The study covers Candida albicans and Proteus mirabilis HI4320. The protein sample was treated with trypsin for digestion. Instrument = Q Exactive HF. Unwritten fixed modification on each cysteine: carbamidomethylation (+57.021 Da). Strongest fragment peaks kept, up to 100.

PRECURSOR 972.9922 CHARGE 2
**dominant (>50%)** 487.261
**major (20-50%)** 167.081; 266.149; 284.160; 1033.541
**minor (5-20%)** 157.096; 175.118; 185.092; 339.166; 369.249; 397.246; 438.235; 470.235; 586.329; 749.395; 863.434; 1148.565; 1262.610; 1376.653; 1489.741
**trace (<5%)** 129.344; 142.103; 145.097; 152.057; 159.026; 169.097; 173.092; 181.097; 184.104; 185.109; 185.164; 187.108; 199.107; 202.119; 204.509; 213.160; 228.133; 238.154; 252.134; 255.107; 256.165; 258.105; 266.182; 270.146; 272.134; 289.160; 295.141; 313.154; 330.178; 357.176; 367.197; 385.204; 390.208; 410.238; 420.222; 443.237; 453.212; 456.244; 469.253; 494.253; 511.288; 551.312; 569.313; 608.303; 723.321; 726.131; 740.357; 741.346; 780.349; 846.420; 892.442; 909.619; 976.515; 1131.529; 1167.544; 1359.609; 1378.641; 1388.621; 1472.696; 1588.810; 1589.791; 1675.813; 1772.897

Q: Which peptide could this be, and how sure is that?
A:
#1 ATPSVINNDGLNYVPTNR (very high, 99%)

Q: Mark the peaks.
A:
- 487.26: y4
- 266.15: int(PSV-18)
- 167.08: int(PS-18)
- 1033.54: y9
- 284.16: int(PSV)
- 185.09: int(PS)
- 1376.65: y12
- 586.33: y5
- 470.24: y4-17
- 1489.74: y13
- 175.12: y1
- 863.43: y7
- 749.40: y6
- 438.24: b5-18
- 1262.61: y11
- 339.17: b4-18
- 1148.57: y10
- 157.10: int(PS-28)
- 397.25: int(PSVI)
- 469.25: y4-18
- 272.13: y2-17
- 456.24: b5
- 511.29: int(PSVIN)
- 976.52: y8
- 289.16: y2
- 173.09: b2
- 390.21: y3
- 145.10: a2
- 357.18: b4
- 1772.90: y16
- 1472.70: y13-17
- 199.11: int(TP)
- 185.16: int(VI-28)
- 181.10: int(TP-18)
- 213.16: int(VI)
- 1588.81: y14
- 228.13: int(IN)
- 551.31: b6-18
- 1131.53: y10-17
- 270.15: b3
- 187.11: int(SV)
- 252.13: b3-18
- 385.20: int(TPSV)
- 169.10: int(SV-18)

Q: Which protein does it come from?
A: Carbon starvation protein (cstA, B4EU80, Proteus mirabilis), residues 70 to 87.